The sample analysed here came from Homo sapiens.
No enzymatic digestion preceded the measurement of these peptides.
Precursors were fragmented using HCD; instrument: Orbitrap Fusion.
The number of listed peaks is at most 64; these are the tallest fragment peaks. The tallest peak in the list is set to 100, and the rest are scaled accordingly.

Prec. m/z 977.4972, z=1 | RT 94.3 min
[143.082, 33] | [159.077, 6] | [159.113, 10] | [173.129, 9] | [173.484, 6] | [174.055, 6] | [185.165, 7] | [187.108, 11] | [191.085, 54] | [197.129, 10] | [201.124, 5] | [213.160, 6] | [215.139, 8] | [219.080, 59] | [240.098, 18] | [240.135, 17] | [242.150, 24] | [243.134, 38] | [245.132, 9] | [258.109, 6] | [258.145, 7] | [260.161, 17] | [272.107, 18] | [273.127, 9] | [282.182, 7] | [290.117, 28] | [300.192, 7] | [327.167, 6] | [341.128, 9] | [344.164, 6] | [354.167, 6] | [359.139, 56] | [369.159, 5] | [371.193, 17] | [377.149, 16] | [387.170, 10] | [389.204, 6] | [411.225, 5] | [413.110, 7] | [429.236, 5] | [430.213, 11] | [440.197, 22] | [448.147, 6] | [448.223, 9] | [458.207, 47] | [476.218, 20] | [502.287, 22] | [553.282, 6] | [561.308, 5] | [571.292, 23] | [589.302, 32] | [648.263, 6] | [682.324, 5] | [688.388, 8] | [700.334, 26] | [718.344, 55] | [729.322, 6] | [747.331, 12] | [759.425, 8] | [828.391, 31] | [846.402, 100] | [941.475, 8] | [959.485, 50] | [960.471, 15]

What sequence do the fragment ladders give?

The 1+ precursor ion, m/z 977.4972, has neutral mass 976.490 Da.

Starting from water plus a proton (19.018), the y series reads from the C-terminus:
y2 260.161: +241.143 = perhaps L/I + Q (order unknown)
y3 389.204: +129.043 = E
y4 502.287: +113.083 = L/I
y6 688.388: +186.101 = perhaps S + V (order unknown)
y7 759.425: +71.037 = A
Last y ion to MH+: 218.07 = perhaps A + M(+15.99), or M + S (order unknown)

b ladder, read from the N-terminal end, beginning with a proton (1.007):
b2 219.080: +218.073 = perhaps A + M(+15.99), or M + S (order unknown)
b3 290.117: +71.037 = A
b4 377.149: +87.032 = S
b5 476.218: +99.069 = V
b6 589.302: +113.084 = L/I
b7 718.344: +129.042 = E
b8 846.402: +128.058 = Q
From the final b ion to the full peptide (MH+, water subtracted): 113.08 = L/I

Reading, N- to C-terminus: <218.073>ASVLEQL (unresolved stretches are given as masses). Read L as L or I.

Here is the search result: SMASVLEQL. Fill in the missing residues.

The gap of 218.073 is SM, calculated 218.073.
Calculated mass 976.490 Da; observed 976.490 Da.

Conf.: 0.99
What each peak is: 159.077 int. AS, 159.113 int. SV-28, 185.165 int. VL-28, 187.108 int. SV, 191.085 a2, 213.160 int. VL, 215.139 int. LE-28, 219.080 b2, 240.098 int. EQ-18, 240.135 int. ASV-18, 242.150 y2-18, 243.134 int. LE, 258.109 int. EQ, 258.145 int. ASV, 260.161 y2, 282.182 int. SVL-18, 290.117 b3, 300.192 int. SVL, 359.139 b4-18, 371.193 y3-18, 377.149 b4, 389.204 y3, 429.236 int. SVLE, 448.223 a5, 458.207 b5-18, 476.218 b5, 502.287 y4, 561.308 a6, 571.292 b6-18, 589.302 b6, 688.388 y6, 700.334 b7-18, 718.344 b7, 759.425 y7, 828.391 b8-18, 846.402 b8, 959.485 prec-18, 960.471 prec-17